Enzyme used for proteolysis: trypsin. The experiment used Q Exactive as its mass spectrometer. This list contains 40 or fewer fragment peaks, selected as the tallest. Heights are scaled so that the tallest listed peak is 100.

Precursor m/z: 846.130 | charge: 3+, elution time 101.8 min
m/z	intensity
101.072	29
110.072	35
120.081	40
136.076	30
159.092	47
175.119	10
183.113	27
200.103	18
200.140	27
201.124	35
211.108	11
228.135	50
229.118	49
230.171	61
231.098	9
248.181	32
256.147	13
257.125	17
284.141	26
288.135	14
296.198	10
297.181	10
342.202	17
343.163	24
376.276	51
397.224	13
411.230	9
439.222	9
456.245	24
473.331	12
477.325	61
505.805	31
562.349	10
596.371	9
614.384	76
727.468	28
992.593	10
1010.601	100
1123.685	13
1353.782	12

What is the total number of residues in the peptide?
Length: 20 residues.

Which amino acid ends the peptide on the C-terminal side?
Residue: lysine (K).

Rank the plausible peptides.
LDLNLGAQATWTELPWLHTK(tmt) [99%]

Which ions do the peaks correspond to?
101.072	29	imm(Q)
110.072	35	imm(H)
120.081	40	?
136.076	30	?
159.092	47	imm(W)
175.119	10	?
183.113	27	?
200.103	18	internal AQ
200.140	27	internal LN-CO
201.124	35	a2
211.108	11	b2-H2O
228.135	50	internal LN
229.118	49	b2
230.171	61	whole tag
231.098	9	internal TE
248.181	32	?
256.147	13	internal PW-CO
257.125	17	internal GAQ
284.141	26	internal PW
288.135	14	internal TW
296.198	10	?
297.181	10	?
342.202	17	b3
343.163	24	internal DLN
376.276	51	y1
397.224	13	internal LPW
411.230	9	?
439.222	9	b4-NH3
456.245	24	b4
473.331	12	?
477.325	61	y2
505.805	31	y6^2
562.349	10	y7^2
596.371	9	y3-H2O
614.384	76	y3
727.468	28	y4
992.593	10	y6-H2O
1010.601	100	y6
1123.685	13	y7
1353.782	12	y9